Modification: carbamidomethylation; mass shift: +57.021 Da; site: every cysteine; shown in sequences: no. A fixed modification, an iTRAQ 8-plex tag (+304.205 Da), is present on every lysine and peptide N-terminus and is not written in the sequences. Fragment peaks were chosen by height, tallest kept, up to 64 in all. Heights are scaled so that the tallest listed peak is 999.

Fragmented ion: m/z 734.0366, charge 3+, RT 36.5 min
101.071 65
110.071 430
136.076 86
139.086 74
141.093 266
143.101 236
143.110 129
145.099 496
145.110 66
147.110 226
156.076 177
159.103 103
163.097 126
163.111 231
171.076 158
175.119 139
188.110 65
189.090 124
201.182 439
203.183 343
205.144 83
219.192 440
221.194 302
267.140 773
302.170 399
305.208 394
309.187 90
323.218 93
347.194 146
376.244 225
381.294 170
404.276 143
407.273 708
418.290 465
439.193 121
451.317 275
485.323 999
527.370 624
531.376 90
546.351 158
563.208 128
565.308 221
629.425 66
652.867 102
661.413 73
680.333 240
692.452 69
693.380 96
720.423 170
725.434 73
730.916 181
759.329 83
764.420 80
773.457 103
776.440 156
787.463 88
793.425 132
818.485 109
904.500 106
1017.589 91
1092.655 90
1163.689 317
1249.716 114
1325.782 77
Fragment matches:
101.071 Imm-Q
136.076 Imm-Y
175.119 y1
418.290 b1
546.351 b2
565.308 y4
680.333 y5
693.380 b3
764.420 b4
793.425 y6
Proposed peptides:
1) LQM(ox)AQSDANQIN(deam)NLYR, probability 0.80
2) none of these, probability 0.20
Precursor neutral mass: 2199.088 Da

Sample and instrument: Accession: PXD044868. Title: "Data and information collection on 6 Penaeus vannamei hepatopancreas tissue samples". Taxon: Penaeus vannamei. The sample: material: hepatopancreas; treatment: white spot syndrome virus infection; time: 12 h post infection. The peptides result from digestion with trypsin. Note that the instrument was Q Exactive HF.